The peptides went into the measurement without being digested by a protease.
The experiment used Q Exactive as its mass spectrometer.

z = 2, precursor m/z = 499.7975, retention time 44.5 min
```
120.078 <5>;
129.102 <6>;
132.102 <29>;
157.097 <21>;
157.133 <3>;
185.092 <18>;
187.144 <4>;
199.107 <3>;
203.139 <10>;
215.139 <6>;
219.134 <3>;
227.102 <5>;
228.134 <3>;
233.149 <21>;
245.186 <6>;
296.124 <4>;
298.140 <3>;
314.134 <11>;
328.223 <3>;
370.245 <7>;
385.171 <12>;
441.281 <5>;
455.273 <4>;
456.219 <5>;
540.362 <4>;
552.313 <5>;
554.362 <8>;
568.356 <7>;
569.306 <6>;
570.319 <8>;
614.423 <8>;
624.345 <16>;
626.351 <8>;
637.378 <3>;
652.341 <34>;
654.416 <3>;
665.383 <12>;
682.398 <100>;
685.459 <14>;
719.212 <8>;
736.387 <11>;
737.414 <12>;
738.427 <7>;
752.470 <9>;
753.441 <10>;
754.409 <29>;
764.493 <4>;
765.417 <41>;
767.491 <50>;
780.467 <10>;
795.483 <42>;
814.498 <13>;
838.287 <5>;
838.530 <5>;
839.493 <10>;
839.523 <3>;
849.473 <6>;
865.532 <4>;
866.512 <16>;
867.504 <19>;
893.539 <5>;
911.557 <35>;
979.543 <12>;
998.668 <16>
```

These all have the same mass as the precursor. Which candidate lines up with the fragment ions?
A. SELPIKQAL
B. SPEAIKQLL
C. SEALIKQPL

B

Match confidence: confident, 99%
Matched peaks: 132.10 = y1, 157.10 = a2, 185.09 = b2, 245.19 = y2, 296.12 = b3-18, 298.14 = PEA internal, 314.13 = b3, 370.25 = IKQ internal, 385.17 = b4, 441.28 = AIKQ internal, 614.42 = y5, 626.35 = b6, 685.46 = y6, 754.41 = b7, 814.50 = y7, 893.54 = y8-18, 911.56 = y8